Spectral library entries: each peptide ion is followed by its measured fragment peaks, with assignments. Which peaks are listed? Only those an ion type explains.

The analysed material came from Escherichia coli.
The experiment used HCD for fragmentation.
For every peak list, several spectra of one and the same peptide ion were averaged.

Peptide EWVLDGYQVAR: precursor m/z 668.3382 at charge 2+
1020.55 / 49 = y9;
921.48 / 100 = y8;
808.40 / 91 = y7;
693.37 / 96 = y6;
473.28 / 16 = y4;
415.20 / 13 = b3;
397.19 / 31 = b3-H2O;
316.13 / 63 = b2;
298.12 / 65 = b2-H2O;
288.13 / 58 = a2;
175.12 / 43 = y1;
136.08 / 27 = immonium Y
Chance of being right: 99%